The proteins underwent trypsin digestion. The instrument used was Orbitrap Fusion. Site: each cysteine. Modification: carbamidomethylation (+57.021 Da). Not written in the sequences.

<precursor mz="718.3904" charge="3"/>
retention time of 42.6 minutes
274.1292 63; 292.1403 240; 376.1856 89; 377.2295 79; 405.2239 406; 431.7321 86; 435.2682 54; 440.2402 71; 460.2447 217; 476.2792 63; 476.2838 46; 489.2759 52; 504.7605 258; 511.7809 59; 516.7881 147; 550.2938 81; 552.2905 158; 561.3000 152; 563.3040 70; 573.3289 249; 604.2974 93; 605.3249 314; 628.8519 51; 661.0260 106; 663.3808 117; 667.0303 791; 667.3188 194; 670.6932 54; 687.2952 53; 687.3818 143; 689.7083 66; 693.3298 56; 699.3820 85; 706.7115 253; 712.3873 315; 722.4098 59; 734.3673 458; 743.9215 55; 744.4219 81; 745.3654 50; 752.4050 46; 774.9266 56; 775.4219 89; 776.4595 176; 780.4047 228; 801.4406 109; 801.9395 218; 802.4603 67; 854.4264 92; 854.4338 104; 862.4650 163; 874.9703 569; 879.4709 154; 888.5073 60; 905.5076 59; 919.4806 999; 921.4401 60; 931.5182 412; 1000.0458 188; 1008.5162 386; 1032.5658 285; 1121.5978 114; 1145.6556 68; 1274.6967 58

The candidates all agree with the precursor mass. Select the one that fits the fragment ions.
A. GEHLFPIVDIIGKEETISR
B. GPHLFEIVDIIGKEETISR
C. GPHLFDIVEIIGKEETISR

C
Matching b and y ions: 16 for A, 23 for B and 30 for C.

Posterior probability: 99%
Labelled peaks:
476.2838	y4
605.3249	y5
734.3673	y6
862.4650	y7
431.7321	y7++
919.4806	y8
460.2447	y8++
1032.5658	y9
516.7881	y9++
1145.6556	y10
573.3289	y10++
1274.6967	y11
687.3818	y12++
743.9215	y13++
801.4406	y14++
874.9703	y15++
931.5182	y16++
1000.0458	y17++
667.0303	y17+++
699.3820	y18+++
292.1403	b3
405.2239	b4
552.2905	b5
667.3188	b6
780.4047	b7
879.4709	b8
440.2402	b8++
1008.5162	b9
504.7605	b9++
1121.5978	b10
561.3000	b10++
774.9266	b14++
628.8519	y11-H2O++
274.1292	b3-H2O
377.2295	a4
752.4050	a7
712.3873	parent-H2O+++
376.1856	internal LFD
744.4219	y13++ isotope
775.4219	b14++ isotope